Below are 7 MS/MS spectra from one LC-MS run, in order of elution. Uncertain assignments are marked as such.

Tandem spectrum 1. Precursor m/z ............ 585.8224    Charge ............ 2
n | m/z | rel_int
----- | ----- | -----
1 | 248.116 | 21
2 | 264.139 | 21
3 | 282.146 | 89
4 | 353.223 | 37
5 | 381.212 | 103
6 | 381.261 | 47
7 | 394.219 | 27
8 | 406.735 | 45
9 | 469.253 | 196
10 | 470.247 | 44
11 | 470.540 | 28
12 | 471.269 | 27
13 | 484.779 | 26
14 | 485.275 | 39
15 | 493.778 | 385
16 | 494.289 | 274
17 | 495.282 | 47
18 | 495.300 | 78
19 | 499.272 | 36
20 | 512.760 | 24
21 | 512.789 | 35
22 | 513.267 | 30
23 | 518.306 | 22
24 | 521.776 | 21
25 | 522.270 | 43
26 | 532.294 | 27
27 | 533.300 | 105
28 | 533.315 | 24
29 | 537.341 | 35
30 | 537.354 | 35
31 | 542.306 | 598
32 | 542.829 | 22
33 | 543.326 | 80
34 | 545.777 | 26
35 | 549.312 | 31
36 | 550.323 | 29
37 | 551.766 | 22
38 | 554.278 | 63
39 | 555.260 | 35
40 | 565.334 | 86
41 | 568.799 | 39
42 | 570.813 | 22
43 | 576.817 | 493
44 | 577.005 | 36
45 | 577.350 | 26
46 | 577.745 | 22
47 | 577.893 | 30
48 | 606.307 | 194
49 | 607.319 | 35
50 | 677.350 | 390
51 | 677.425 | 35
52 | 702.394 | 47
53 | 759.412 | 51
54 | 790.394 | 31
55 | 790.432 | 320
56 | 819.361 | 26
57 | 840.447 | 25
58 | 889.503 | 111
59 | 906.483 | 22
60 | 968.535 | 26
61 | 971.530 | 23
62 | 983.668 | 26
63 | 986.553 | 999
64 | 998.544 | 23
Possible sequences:
* SPPVIAHGQHK (confidence 99%)
Mods: none; Elemental formula: C52H83N17O14
Assigned peaks: 264.139 b(3)-H2O; 282.146 b(3); 381.212 b(4); 394.219 y(3)-H2O; 469.253 y(4); 485.275 y(9)-NH3²⁺; 493.778 y(9)²⁺; 494.289 b(5); 512.760 b(10)²⁺; 518.306 internal-PVIAH; 537.341 a(6); 542.306 y(10)²⁺; 565.334 b(6); 576.817 parent-H2O²⁺; 606.307 y(5); 677.350 y(6); 702.394 b(7); 759.412 b(8); 790.432 y(7); 889.503 y(8); 986.553 y(9)

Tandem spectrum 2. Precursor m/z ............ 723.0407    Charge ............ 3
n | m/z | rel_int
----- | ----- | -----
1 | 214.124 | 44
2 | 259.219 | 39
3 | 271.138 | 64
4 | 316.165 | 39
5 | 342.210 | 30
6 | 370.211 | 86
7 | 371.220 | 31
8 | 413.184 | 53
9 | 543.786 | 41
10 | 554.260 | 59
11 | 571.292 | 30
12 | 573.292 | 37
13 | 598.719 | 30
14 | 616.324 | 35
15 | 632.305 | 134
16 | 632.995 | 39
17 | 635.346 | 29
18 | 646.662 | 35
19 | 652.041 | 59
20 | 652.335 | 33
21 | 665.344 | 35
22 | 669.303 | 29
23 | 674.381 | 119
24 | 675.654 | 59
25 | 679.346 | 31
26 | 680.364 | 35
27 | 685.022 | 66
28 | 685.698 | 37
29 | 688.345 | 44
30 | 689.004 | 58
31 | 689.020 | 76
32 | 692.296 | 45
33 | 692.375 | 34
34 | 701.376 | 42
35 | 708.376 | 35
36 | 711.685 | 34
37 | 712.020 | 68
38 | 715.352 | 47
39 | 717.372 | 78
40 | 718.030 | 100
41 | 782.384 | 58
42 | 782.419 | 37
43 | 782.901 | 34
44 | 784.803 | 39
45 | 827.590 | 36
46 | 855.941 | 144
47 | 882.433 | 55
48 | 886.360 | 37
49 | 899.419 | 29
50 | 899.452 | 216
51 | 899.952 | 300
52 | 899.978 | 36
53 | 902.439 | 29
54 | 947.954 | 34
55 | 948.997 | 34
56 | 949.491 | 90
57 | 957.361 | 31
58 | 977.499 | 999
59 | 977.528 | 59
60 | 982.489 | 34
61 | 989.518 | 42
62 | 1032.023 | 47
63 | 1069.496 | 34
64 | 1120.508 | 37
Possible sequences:
* NVGVSFYADKPEVTQEQKK (confidence 90%)
Mods: none; Elemental formula: C96H151N25O32
Assigned peaks: 271.138 b(3); 342.210 a(4); 370.211 b(4); 543.786 y(9)²⁺; 632.995 y(16)³⁺; 665.344 y(11)²⁺; 685.022 y(18)³⁺; 717.372 parent-NH3³⁺; 782.419 y(13)²⁺; 855.941 y(14)²⁺; 899.452 y(15)²⁺; 899.952 y(15)²⁺ M+1; 948.997 y(16)²⁺; 977.499 y(17)²⁺; 989.518 y(8)

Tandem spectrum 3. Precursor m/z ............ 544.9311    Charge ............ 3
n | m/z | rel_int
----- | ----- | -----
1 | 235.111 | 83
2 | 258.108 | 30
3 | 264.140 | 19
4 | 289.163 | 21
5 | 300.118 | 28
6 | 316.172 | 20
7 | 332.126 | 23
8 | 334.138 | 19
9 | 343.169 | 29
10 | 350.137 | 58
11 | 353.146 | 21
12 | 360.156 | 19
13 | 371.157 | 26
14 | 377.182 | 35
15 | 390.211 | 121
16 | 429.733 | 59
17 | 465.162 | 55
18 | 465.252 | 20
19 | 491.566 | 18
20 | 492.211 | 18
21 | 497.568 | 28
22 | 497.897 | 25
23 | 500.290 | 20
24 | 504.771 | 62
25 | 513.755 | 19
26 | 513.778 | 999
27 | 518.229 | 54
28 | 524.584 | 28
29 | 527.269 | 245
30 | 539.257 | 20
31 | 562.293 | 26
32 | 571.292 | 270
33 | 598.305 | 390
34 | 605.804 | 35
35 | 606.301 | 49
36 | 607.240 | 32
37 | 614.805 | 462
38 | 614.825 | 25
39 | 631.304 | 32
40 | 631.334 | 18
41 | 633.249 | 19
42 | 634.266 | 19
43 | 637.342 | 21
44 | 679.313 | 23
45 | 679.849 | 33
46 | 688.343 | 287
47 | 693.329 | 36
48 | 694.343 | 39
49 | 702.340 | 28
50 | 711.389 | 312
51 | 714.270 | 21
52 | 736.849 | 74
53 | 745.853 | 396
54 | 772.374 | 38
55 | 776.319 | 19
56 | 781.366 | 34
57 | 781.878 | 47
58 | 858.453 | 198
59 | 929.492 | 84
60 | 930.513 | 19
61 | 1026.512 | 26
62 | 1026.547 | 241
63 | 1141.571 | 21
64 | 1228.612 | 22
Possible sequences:
* AADFSDPAFLAHTNR (confidence 99%)
Mods: none; Elemental formula: C72H105N21O23
Assigned peaks: 258.108 b(3); 264.140 y(4)²⁺; 289.163 y(2); 300.118 internal-SDP; 332.126 internal-DFS-H2O; 334.138 internal-ADF; 350.137 internal-DFS; 371.157 internal-SDPA; 390.211 y(3); 429.733 y(7)²⁺; 465.162 internal-DFSD; 465.252 y(8)²⁺; 492.211 b(5); 500.290 internal-PAFLA; 504.771 y(9)-H2O²⁺; 513.778 y(9)²⁺; 527.269 y(4); 539.257 parent-NH3³⁺; 562.293 y(10)-H2O²⁺; 571.292 y(10)²⁺; 598.305 y(5); 605.804 y(11)-H2O²⁺; 606.301 y(11)-NH3²⁺; 607.240 b(6); 614.805 y(11)²⁺; 637.342 internal-PAFLAH; 688.343 y(12)²⁺; 711.389 y(6); 736.849 y(13)-H2O²⁺; 745.853 y(13)²⁺; 772.374 y(14)-H2O²⁺; 781.366 y(14)²⁺; 858.453 y(7); 929.492 y(8); 1026.547 y(9); 1141.571 y(10); 1228.612 y(11)

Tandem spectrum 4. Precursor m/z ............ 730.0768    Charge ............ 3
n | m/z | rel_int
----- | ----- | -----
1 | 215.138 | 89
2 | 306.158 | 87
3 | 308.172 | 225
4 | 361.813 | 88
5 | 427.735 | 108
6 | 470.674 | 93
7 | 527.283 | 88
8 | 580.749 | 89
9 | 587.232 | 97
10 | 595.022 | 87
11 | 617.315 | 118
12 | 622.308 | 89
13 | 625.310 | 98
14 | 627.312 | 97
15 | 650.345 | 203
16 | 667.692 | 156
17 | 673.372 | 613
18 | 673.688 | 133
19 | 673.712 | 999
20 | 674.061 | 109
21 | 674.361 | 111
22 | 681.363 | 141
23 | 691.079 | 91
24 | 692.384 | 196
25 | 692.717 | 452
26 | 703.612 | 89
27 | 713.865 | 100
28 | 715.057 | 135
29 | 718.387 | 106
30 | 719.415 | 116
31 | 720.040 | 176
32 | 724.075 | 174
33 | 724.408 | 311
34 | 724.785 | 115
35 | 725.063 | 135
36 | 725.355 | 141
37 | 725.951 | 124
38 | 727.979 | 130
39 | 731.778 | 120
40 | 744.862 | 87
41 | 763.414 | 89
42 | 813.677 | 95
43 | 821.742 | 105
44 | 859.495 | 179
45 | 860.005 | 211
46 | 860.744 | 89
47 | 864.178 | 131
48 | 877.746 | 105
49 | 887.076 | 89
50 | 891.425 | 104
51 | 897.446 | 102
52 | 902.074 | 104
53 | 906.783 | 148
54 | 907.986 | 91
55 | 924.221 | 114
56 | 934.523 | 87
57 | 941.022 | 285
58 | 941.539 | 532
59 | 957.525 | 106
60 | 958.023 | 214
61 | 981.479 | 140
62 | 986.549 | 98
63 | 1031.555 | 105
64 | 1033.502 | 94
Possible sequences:
* LGHYDTLIQKEFKQLVQK (confidence 60%)
Assigned peaks: 308.172 b(3); 673.372 y(16)³⁺; 673.712 y(16)³⁺ M+1; 692.384 y(17)³⁺; 692.717 y(17)³⁺ M+1; 724.075 parent-H2O³⁺; 724.408 parent-NH3³⁺; 859.495 y(14)²⁺; 907.986 b(15)²⁺; 941.022 y(15)²⁺; 957.525 b(16)²⁺; 958.023 b(16)²⁺ M+1

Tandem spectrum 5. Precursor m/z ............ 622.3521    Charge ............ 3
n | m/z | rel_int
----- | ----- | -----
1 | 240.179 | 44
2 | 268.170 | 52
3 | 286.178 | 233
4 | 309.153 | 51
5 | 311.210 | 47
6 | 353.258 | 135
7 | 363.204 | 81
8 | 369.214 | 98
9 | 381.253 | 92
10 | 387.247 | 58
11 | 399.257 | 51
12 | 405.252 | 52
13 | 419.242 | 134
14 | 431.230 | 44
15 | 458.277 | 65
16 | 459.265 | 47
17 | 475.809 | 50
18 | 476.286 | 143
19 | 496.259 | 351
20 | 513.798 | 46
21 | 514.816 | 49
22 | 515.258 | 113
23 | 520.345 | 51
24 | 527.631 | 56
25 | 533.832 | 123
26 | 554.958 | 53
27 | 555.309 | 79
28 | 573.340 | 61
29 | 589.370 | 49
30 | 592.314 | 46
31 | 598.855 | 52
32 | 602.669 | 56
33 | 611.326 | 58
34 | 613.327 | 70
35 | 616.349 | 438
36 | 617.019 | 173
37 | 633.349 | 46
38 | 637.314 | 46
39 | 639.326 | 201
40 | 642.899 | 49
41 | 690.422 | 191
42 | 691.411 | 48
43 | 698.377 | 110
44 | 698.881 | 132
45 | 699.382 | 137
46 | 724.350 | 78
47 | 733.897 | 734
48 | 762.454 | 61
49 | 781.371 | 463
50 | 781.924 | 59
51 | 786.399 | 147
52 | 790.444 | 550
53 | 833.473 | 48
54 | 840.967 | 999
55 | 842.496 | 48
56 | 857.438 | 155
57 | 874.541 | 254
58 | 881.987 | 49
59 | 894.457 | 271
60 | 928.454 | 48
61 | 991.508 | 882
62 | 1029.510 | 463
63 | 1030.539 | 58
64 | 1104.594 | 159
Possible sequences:
* ALTLAYKLPLGSTEYPK (confidence 99%)
Mods: none; Elemental formula: C88H141N19O25
Assigned peaks: 268.170 b(3)-H2O; 286.178 b(3); 363.204 internal-AYK; 381.253 b(4)-H2O; 399.257 b(4); 405.252 internal-YKL; 476.286 internal-LAYK; 496.259 y(9)²⁺; 533.832 b(10)-H2O²⁺; 616.349 parent-H2O³⁺; 637.314 y(5); 698.377 y(12)²⁺; 698.881 y(12)²⁺ M+1; 699.382 y(12)²⁺ M+2; 724.350 y(6); 733.897 y(13)²⁺; 781.371 y(7); 781.924 y(14)-NH3²⁺; 790.444 y(14)²⁺; 840.967 y(15)²⁺; 874.541 b(8); 894.457 y(8); 991.508 y(9); 1104.594 y(10)

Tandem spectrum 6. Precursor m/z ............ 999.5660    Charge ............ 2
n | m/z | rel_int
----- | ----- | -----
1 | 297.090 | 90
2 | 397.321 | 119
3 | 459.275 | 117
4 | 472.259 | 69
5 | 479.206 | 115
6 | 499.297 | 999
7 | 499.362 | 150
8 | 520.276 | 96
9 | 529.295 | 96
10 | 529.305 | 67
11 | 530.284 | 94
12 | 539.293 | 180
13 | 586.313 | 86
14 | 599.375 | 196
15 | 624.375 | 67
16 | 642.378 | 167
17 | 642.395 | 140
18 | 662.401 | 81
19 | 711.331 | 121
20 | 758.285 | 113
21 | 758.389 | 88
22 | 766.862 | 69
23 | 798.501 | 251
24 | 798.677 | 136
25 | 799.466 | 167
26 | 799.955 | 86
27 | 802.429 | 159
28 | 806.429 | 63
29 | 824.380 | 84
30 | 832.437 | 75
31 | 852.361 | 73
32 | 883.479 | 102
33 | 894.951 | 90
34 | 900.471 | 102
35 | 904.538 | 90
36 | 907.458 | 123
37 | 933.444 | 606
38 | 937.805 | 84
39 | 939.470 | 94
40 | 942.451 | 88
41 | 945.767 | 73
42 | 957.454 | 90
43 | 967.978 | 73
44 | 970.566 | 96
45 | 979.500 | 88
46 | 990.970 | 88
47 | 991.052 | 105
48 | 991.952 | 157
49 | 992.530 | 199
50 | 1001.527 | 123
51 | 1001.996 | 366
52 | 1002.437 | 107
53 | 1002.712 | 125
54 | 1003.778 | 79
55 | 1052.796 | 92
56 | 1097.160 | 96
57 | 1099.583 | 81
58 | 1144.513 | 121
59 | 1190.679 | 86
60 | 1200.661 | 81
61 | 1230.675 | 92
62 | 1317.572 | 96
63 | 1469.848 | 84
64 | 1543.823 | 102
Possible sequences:
* AISEKIQEVTTSLVPGAVR (confidence 90%)
Mods: none; Elemental formula: C87H152N24O29
Assigned peaks: 499.297 y(5); 529.295 b(5); 624.375 b(6)-H2O; 642.378 b(6); 799.466 y(15)²⁺; 991.052 parent-NH3²⁺; 1099.583 b(10); 1200.661 b(11); 1469.848 y(14)

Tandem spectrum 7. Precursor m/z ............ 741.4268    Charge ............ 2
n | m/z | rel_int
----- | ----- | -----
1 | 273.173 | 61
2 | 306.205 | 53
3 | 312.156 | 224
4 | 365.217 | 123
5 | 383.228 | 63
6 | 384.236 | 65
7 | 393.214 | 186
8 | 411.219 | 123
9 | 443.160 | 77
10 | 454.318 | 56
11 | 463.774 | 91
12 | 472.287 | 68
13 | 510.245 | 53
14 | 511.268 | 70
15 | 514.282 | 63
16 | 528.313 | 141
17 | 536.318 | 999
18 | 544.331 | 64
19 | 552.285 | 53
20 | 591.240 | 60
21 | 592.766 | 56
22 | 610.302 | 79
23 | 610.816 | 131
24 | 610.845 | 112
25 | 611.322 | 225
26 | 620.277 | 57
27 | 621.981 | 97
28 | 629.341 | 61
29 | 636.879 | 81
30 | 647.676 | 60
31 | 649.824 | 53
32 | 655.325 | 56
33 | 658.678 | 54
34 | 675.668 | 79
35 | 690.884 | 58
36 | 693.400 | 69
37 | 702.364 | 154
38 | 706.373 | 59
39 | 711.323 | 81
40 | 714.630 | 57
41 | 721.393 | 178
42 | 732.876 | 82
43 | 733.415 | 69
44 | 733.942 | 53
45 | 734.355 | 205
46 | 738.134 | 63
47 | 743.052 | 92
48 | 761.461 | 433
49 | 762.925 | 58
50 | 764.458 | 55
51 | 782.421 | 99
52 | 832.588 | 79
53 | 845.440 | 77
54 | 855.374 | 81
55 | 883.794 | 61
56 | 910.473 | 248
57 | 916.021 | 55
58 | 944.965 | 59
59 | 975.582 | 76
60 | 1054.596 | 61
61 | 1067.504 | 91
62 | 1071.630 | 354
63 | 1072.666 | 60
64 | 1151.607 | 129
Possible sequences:
* [Gln->pyro-Glu]-QVTVPNVPIRFTK (confidence 90%)
Mods: cyclisation to pyroglutamate on the N-terminus; Elemental formula: C69H112N18O18
Assigned peaks: 312.156 b(3); 383.228 a(4); 393.214 b(4)-H2O; 411.219 b(4); 536.318 y(9)²⁺; 721.393 b(7); 761.461 y(6); 1054.596 y(9)-NH3; 1071.630 y(9)

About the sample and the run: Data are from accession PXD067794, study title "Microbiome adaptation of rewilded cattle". Source organism: Bos taurus. Sample conditions: material: feces; setting: rewilded free-ranging herd, forest and coastal foraging; extract: microbial cell protein, in-gel tryptic digest. The peptides result from digestion with trypsin. The instrument was timsTOF Pro.